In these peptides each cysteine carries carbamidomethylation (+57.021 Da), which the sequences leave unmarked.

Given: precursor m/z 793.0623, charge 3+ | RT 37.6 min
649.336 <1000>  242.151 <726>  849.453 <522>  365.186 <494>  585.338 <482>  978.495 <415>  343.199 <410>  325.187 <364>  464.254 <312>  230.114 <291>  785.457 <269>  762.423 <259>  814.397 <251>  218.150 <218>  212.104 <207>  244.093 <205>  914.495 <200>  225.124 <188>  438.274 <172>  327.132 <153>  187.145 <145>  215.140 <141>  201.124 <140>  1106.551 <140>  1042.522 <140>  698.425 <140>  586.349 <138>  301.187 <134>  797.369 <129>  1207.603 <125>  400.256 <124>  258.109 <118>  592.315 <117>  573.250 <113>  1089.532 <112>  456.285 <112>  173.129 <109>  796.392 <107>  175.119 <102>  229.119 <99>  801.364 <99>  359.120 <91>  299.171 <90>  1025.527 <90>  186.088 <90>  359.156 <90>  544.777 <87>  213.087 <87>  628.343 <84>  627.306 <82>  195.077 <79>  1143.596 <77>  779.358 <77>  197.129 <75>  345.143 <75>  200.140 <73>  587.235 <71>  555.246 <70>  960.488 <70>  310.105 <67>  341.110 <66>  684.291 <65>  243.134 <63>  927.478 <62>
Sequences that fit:
1) IQTIENDLDQTQESLGQVM[Oxidation]AK: 0.99
Mods: oxidation on M19
Formula: C98H165N27O39S
Calculated monoisotopic mass: 2376.1479 Da
Bonds covered: 15 of 20
Measured neutral mass: 2376.165 Da
Residues the ladder does not order: I1-Q2, E5-D7, D9-Q10, A20-K21
Fragment matches:
y2	218.15
y3	365.19
y4	464.25
y5	592.32
y6	649.34
y7	762.42
y8	849.45
y9	978.50
y10	1106.55
y11	1207.60
b2	242.15
b3	343.20
b4	456.29
b7	814.40
b8	927.48
y2-H2O	200.14
y2-NH3	201.12
y3-CH4SO	301.19
y4-CH4SO	400.26
y6-CH4SO	585.34
y7-CH4SO	698.43
y8-CH4SO	785.46
y9-CH4SO	914.50
y9-H2O	960.49
y10-NH3	1089.53
y10-H2O(2+)	544.78
b2-NH3	225.12
b3-H2O	325.19
b4-H2O	438.27
b7-H2O	796.39
b7-NH3	797.37
internal GQ	186.09
internal TI-CO	187.15
internal TI-H2O	197.13
internal QT-H2O	212.10
internal TI	215.14
internal DL	229.12
internal QT	230.11
internal IE	243.13
internal EN	244.09
internal QE	258.11
internal LGQ	299.17
internal DQT-H2O	327.13
internal END-H2O	341.11
internal DQT	345.14
internal END	359.12
internal TQE	359.16

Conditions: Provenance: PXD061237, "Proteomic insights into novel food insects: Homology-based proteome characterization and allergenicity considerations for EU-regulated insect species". Sample conditions: material: dried whole insect powder. Protein digestion was performed with trypsin. Note that the instrument was Q Exactive HF.